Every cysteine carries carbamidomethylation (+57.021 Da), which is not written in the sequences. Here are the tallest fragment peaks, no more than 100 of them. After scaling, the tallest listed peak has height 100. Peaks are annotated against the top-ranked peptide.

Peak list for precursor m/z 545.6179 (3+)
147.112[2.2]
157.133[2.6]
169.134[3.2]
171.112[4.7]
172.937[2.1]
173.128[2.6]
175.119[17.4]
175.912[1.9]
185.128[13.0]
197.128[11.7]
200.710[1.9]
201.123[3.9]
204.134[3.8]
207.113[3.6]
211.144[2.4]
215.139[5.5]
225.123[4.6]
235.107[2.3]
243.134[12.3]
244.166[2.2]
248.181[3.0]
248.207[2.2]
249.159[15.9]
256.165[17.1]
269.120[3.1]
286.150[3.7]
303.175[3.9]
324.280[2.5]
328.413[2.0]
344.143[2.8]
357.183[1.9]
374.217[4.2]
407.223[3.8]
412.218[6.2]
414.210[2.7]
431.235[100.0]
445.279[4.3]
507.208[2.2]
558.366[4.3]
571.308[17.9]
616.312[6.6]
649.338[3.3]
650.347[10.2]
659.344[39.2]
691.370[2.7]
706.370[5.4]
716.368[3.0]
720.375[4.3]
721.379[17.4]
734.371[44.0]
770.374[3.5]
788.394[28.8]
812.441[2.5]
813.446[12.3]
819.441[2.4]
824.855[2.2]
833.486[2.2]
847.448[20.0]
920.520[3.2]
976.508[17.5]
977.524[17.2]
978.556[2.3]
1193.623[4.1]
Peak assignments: y(4) = 431.24, b(6) = 734.37, y(6) = 659.34, y(7) = 788.39, b(7) = 847.45, b(5) = 571.31, b(8) = 976.51, y(1) = 175.12, LE internal = 243.13, LE-CO internal = 215.14, LE-H2O internal = 225.12, y(3) = 374.22, y(2) = 303.18, y(2)-NH3 = 286.15, y(7)-H2O = 770.37, b(6)-H2O = 716.37, DDL internal = 344.14, y(4)-NH3 = 414.21, b(2)-NH3 = 211.14, DDLY internal = 507.21, y(3)-NH3 = 357.18
Potential peptides:
#1 KVDDLYLELDGAQR, probability 0.99
Modified residues: none
Elemental formula: C71H115N19O25
Calculated mass: 1633.8312 Da
Mass error: +0.4 ppm
Share of listed intensity explained: 60%
Cleavages seen: 8 of 13
From protein: Myosin-2 (myo-2, P12845)
Location: 1475-1488
Observed mass: 1633.832 Da
Order taken from the database: K1-L5, L9-D10

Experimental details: Sample organism: Caenorhabditis elegans. Sample conditions: material: whole worm lysate, RNA bait pulldown; time: gravid adult; medium: NGM plates with E. coli HB101. Proteolytic enzyme: trypsin. Spectrometer: Q Exactive. Fragment m/z values are singly charged equivalents where a charge could be assigned, and as recorded otherwise.